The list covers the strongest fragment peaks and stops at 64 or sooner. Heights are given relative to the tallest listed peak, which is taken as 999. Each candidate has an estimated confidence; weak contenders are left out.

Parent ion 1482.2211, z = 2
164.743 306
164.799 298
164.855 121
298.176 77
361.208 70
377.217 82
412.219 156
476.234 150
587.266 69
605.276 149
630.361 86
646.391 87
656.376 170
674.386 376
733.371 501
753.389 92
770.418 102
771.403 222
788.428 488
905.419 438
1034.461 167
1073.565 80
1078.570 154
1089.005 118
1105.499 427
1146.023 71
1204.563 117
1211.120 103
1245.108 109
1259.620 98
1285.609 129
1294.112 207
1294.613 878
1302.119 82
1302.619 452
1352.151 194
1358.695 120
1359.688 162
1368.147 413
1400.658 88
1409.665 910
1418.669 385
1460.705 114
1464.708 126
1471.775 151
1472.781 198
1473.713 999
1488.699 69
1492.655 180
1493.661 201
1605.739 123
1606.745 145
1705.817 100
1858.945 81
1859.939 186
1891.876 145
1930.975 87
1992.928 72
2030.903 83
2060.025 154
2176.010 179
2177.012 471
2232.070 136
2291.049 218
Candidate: KTFPTVNPSTGEVIC(cam)QVAEGDKEDVDK
Match probability: 99%
Modified residues: carbamidomethylation on C15
Elemental formula: C126H203N33O47S
Matched intensity: 58%
Cleavages seen: 15 of 26
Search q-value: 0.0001
Source protein: Aldehyde dehydrogenase, mitochondrial (ALDH2, P05091)
Location: 52-78
Precursor neutral mass: 2962.428 Da
Residues whose order the peaks leave open: K1-F3, P4-V6, P8-T10, G11-E12, C15-Q16, G20-D21, V25-K27
Peak identities:
- 361.208: y3
- 476.234: y4
- 605.276: y5
- 733.371: y6
- 905.419: y8
- 1034.461: y9
- 1105.499: y10
- 1204.563: y11
- 1492.655: y13
- 1605.739: y14
- 2176.010: y20
- 1294.112: y24 2+
- 377.217: b3
- 674.386: b6
- 788.428: b7
- 1073.565: b10
- 1259.620: b12
- 1358.695: b13
- 1471.775: b14
- 1858.945: b17
- 1302.119: b24 2+
- 587.266: y5-H2O
- 1285.609: y24-NH3 2+
- 1409.665: y26-NH3 2+
- 656.376: b6-H2O
- 770.418: b7-H2O
- 771.403: b7-NH3
- 1400.658: b26-NH3 2+
- 646.391: a6
- 1473.713: p-NH3 2+
- 298.176: int(PTV)
- 412.219: int(PTVN)
- 1359.688: b13 isotope
- 1472.781: b14 isotope
- 1493.661: y13 isotope
- 1606.745: y14 isotope

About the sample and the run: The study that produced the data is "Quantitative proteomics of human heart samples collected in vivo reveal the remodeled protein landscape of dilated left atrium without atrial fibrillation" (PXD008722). Biological source: Homo sapiens. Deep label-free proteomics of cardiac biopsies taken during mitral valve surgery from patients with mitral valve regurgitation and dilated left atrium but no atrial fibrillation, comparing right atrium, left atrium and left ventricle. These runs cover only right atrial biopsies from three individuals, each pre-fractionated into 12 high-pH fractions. Recorded for this sample: material: right atrium biopsy; clinical group: mitral valve regurgitation; fraction: 5. Digestion was done with trypsin. Fragmentation was carried out by HCD, with Q Exactive as the instrument.